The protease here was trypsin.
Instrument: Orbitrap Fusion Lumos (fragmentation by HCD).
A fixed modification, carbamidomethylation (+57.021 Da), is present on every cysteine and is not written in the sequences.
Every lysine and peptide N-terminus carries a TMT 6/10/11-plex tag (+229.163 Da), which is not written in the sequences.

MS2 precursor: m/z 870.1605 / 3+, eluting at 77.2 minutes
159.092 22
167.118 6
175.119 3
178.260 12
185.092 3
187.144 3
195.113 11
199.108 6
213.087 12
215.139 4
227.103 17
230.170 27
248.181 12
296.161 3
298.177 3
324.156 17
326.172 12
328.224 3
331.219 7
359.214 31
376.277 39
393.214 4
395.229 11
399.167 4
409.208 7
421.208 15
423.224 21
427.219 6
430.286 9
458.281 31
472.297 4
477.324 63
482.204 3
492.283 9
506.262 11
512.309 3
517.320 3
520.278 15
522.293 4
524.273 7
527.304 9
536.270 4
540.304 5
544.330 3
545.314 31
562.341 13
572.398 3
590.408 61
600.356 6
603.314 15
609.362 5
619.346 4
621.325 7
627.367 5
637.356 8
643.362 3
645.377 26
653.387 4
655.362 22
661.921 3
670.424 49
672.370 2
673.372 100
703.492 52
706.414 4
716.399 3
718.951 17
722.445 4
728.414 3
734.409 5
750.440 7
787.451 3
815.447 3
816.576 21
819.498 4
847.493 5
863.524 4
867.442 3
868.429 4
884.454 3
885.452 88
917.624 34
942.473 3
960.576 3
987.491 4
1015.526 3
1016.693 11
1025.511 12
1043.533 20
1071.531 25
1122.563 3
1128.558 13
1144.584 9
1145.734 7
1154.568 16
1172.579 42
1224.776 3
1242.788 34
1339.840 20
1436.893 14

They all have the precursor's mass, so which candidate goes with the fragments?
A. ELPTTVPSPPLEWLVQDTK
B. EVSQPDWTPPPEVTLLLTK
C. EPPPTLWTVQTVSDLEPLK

EVSQPDWTPPPEVTLLLTK, choice B.

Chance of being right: 0.99
Ion assignments:
159.092 Imm-W
167.118 internal-PP-CO
185.092 internal-PD-CO
187.144 internal-TL-CO
195.113 internal-PP
199.108 internal-TP
213.087 internal-PD
215.139 internal-TL
227.103 internal-PE
230.170 whole tag
296.161 internal-TPP
324.156 internal-PPE
326.172 internal-PEV
328.224 internal-TLL
331.219 a1
359.214 b1
376.277 y1
393.214 internal-TPPP
399.167 internal-PDW
421.208 internal-PPPE
423.224 internal-PPEV
427.219 internal-PEVT
430.286 a2
458.281 b2
477.324 y2
517.320 a3
520.278 internal-PPPEV
524.273 internal-PPEVT
527.304 b3-H2O
540.304 internal-PEVTL
545.314 b3
572.398 y3-H2O
590.408 y3
621.325 internal-PPPEVT
637.356 internal-PPEVTL
645.377 a4
653.387 internal-PEVTLL
655.362 b4-H2O
670.424 y10^2+
673.372 b4
703.492 y4
718.951 y11^2+
816.576 y5
867.442 b6-H2O
868.429 b6-NH3
885.452 b6
917.624 y6
1016.693 y7
1043.533 a7
1071.531 b7
1144.584 a8
1145.734 y8
1154.568 b8-H2O
1172.579 b8
1224.776 y9-H2O
1242.788 y9
1339.840 y10
1436.893 y11